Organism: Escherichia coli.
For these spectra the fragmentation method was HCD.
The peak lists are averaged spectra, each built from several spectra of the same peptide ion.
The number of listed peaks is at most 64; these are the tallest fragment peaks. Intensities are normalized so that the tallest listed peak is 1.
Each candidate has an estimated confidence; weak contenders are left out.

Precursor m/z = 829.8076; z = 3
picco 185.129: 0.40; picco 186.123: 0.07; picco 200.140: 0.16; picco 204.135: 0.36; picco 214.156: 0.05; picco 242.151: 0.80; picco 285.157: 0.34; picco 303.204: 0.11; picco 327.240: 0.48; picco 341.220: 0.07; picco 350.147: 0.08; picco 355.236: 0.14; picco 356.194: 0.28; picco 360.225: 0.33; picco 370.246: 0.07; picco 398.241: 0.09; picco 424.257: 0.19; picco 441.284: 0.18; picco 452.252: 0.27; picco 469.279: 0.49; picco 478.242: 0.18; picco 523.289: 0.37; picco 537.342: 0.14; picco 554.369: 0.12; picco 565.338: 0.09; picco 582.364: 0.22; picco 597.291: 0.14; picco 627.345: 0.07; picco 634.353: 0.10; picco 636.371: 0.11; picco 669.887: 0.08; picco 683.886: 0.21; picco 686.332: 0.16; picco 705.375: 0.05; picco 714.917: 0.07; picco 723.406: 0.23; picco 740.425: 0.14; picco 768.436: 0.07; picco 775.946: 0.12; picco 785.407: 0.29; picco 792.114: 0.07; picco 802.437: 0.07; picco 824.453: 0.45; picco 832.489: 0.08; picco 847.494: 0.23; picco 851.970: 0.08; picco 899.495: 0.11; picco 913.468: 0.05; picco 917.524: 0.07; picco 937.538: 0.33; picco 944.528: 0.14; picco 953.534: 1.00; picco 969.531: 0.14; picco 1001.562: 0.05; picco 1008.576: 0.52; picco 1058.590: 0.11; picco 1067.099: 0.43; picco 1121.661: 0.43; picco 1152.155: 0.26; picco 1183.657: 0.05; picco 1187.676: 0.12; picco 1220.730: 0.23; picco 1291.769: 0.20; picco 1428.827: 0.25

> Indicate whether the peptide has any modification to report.
No, there is none to report.

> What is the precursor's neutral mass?
2486.401 Da. Working: subtract the proton mass 1.00728 from the m/z, then multiply by 3.

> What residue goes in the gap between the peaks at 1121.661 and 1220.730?
Here the gap is 99.069, a match for valine (V) with its residue mass of 99.068.

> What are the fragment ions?
953.53: y18^2
242.15: b3
1008.58: y10
469.28: b5
327.24: a4
824.45: y8
1121.66: y11
1067.10: y20^2
185.13: b2
523.29: y5
204.14: y2
285.16: int(GIN)
360.23: y4
937.54: y9
356.19: int(AGIN)
452.25: b5-NH3
1152.16: y22^2
1428.83: y14
1220.73: y12
723.41: y7
847.49: y16^2
582.36: b6
683.89: b13^2
1291.77: y13
441.28: a5
478.24: int(PDHK)
686.33: int(PDHKHA)
355.24: b4
740.43: b14^2
944.53: y18-H2O^2
775.95: b15^2
1187.68: y23^2
554.37: a6
303.20: y3
636.37: y6
1058.59: y20-NH3^2
634.35: b12^2
398.24: int(GINI)
565.34: b6-NH3
832.49: b16^2
350.15: int(PDH)
714.92: y14^2
917.52: b18-H2O^2
792.11: y23^3
186.12: y2-H2O
768.44: y22^3
341.22: int(INI)
1001.56: y19-NH3^2
214.16: a3

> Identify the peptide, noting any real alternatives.
1. IAGINIPDHKHAVIALTSIYGVGK, probability 99%